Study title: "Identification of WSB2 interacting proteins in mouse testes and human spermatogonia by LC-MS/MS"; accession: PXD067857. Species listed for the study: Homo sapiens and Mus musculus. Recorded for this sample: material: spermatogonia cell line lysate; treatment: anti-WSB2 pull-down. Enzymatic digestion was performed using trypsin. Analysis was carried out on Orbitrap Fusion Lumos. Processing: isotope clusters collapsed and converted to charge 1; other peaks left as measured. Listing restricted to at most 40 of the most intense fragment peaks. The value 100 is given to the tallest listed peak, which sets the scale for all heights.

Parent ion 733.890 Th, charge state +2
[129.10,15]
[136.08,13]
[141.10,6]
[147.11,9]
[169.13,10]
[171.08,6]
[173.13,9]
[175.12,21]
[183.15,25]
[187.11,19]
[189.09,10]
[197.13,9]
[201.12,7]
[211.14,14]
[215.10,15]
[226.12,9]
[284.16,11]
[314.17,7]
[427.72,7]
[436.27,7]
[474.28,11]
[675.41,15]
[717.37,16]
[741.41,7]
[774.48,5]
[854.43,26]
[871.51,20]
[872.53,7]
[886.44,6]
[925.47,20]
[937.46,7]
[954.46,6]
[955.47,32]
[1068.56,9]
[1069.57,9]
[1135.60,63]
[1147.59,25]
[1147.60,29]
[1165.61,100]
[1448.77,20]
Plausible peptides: {"STLPITHQDWLR": 0.99}
Calculated mass: 1465.7678 Da
Explained intensity: 49%
Backbone bonds with an ion: 8 of 11
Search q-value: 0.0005
Cleavage: one end was not made by the enzyme
Order taken from the database: S1-T2, Q8-D9, W10-L11
Peak assignments: 175.12 -> y1 | 474.28 -> y3 | 717.37 -> y5 | 854.43 -> y6 | 427.72 -> y6^2+ | 955.47 -> y7 | 1068.56 -> y8 | 1165.61 -> y9 | 189.09 -> b2 | 937.46 -> y7-18 | 1147.60 -> y9-18 | 171.08 -> b2-18 | 284.16 -> b3-18 | 183.15 -> int(LP-28) | 211.14 -> int(LP)